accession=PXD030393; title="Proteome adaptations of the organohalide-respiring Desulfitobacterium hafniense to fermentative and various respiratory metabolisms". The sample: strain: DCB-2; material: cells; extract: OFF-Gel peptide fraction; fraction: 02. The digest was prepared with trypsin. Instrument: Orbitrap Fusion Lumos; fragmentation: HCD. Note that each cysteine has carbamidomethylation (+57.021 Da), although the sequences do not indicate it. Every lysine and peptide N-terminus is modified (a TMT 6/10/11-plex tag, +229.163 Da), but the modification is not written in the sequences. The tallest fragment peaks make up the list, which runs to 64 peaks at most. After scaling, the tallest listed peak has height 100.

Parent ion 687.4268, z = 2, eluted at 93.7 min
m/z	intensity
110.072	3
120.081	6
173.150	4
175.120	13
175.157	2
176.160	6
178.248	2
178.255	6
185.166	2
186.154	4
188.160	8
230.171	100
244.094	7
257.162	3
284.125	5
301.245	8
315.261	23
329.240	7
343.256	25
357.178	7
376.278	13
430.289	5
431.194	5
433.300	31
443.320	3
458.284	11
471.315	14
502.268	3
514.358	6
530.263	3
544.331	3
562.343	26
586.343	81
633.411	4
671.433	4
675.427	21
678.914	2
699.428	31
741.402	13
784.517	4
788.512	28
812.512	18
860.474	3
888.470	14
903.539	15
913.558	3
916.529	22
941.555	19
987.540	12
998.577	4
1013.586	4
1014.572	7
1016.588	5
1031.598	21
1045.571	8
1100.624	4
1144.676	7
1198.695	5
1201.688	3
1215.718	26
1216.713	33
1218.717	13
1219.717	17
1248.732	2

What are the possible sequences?
IQDIIEGK
Confidence: very strong, 99%

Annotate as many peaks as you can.
230.171 is whole tag, 244.094 is internal QD, 315.261 is a1, 343.256 is b1, 357.178 is internal QDI, 376.278 is y1, 433.300 is y2, 443.320 is a2, 471.315 is b2, 544.331 is y3-H2O, 562.343 is y3, 586.343 is b3, 671.433 is a4, 675.427 is y4, 678.914 is parent-NH3(2+), 699.428 is b4, 784.517 is a5, 788.512 is y5, 812.512 is b5, 903.539 is y6, 913.558 is a6, 941.555 is b6, 998.577 is b7, 1013.586 is y7-H2O, 1014.572 is y7-NH3, 1031.598 is y7

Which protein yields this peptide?
DNA-binding ferritin-like protein (Dps family) (Dhaf_1682, B8FPR4), residues 3 to 10.